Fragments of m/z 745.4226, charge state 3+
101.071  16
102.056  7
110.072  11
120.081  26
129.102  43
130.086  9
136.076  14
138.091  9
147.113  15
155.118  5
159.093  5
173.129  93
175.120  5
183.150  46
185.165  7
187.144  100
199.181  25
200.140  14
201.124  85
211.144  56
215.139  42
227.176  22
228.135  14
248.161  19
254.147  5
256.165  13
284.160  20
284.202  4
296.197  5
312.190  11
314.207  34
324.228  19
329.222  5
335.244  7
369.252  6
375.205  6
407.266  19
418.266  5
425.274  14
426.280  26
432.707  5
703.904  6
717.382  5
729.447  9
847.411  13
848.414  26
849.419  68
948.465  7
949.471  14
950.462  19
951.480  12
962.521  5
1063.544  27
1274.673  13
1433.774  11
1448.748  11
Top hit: TVLILNFPAEGHVNPTLGITK, probability 0.90
Chemical formula: C103H168N26O29; Calculated mass: 2233.2471 Da; Share of listed intensity explained: 36%; Precursor neutral mass: 2233.246 Da; Residues whose order the peaks leave open: T1-V2, I4-F7, P8-N14, P15-L17, G18-I19
What each peak is: 102.056 (imm(E)) | 110.072 (imm(H)) | 120.081 (imm(F)) | 129.102 (y1-H2O) | 130.086 (y1-NH3) | 147.113 (y1) | 173.129 (a2) | 201.124 (b2) | 248.161 (y2) | 296.197 (b3-H2O) | 312.190 (int. PTL) | 314.207 (b3) | 375.205 (int. LNF) | 418.266 (y4) | 717.382 (y14^2+) | 729.447 (y7) | 1274.673 (b12-H2O) | 1433.774 (y14)

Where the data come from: Sample: Bacillus subtilis subsp. subtilis str. 168. Enzyme: trypsin. The experiment used Q Exactive as its mass spectrometer.